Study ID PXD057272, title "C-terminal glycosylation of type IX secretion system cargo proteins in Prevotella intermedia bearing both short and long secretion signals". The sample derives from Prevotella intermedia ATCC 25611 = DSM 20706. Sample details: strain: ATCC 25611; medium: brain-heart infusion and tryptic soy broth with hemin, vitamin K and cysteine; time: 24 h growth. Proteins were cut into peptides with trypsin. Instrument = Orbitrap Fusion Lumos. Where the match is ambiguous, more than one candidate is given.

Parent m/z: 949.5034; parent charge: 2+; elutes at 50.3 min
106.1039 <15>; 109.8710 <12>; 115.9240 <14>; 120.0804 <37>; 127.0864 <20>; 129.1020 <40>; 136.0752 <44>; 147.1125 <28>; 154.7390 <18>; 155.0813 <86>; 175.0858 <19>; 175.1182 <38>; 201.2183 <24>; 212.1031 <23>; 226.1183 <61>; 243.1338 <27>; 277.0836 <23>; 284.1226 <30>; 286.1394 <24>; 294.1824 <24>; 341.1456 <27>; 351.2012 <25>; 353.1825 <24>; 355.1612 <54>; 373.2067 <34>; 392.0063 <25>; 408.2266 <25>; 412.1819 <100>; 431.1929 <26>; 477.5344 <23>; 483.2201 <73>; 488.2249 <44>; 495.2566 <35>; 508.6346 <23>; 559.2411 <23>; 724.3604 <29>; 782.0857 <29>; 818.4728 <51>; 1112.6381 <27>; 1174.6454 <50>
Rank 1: [Delta:H(2)C(2)]-AGAEGAQIIENPILSNFK
ID confidence: fairly high
PTMs: an acetaldehyde adduct on the N-terminus; Theoretical neutral mass: 1896.9945 Da; Precursor error: -1.2 ppm; Bonds covered: 11 of 17; Protein: DNA-directed RNA polymerase subunit beta' (rpoC, A0A2G9IHY2); Protein's organism: Prevotella intermedia; Observed mass: 1896.992 Da
Identified fragments:
ion	m/z
y1	147.11
y2	294.18
y3	408.23
y4	495.26
y7	818.47
y10	1174.65
b2	155.08
b3	226.12
b4	355.16
b5	412.18
b6	483.22
b8	724.36
y1-H2O	129.10
a2	127.09
internal NP	212.10
internal IE	243.13
internal ENP	341.15
imm F	120.08